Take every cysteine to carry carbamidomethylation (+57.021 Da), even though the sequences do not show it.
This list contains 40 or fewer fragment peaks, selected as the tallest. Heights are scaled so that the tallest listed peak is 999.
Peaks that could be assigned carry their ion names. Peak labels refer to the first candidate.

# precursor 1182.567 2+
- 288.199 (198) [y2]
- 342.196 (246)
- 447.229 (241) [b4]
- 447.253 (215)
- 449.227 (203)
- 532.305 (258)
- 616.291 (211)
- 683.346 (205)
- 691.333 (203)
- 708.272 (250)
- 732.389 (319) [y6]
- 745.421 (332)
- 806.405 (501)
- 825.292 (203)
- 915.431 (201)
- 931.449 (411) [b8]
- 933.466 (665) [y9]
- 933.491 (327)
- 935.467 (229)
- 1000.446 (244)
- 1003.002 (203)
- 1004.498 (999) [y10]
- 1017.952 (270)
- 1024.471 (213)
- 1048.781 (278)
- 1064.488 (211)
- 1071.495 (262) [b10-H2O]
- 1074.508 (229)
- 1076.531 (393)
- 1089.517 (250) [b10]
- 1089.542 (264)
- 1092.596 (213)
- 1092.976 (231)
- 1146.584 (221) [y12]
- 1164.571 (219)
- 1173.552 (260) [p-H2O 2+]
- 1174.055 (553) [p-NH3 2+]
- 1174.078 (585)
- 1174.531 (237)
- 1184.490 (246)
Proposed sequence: AFVEINEQGTEAAAGSGSEIDIR
Match confidence: 0.90
Mods: none
Intensity explained: 37%
Bonds covered: 8 of 22
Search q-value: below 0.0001
Source protein: Serpin B10 (SERPINB10, P48595)
Position in protein: 340-362
Taxon: Homo sapiens
Order taken from the database: A1-E4, I5-Q8, G9-T10, G15-G17, S18-D21, I22-R23

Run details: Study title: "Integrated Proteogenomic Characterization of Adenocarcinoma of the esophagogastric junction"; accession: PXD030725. Sample from Homo sapiens. The sample: material: esophagogastric junction tissue. The proteins underwent trypsin digestion. MS/MS acquired on autoflex.